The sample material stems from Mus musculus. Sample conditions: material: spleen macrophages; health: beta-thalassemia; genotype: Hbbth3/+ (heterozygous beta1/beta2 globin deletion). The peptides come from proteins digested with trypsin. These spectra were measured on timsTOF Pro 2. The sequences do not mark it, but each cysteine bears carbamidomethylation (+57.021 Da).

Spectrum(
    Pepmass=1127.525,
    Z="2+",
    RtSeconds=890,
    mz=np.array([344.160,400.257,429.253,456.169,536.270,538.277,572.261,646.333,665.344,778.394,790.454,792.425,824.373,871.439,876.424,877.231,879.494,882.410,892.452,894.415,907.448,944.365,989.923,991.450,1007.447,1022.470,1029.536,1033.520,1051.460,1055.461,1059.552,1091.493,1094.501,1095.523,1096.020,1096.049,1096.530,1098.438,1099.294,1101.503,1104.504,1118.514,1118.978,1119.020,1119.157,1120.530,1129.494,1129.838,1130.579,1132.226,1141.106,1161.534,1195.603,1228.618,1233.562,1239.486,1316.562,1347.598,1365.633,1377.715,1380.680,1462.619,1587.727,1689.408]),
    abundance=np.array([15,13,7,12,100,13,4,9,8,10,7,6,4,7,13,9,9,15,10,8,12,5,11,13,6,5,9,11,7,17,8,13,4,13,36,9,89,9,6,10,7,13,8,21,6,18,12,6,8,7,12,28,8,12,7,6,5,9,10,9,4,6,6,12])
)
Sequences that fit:
* KLGEM[+15.9949]WNNTAADDKQPYEK: 0.90
Elemental formula: C97H148N26O34S | Theoretical neutral mass: 2253.0372 Da | Protein: High mobility group protein B1 (Hmgb1, P63158) | Residues: 128-146 | Observed mass: 2253.035 Da | Order taken from the database: K1-A10, K14-Q15, P16-K19
Assigned peaks:
536.270 y_4
572.261 b_10-H2O++
792.425 y_6
907.448 y_7
1022.470 y_8
1095.523 precursor-CH4SO++
1118.514 precursor-H2O++
1119.020 precursor-NH3++
1161.534 b_10
1347.598 b_12
1462.619 b_13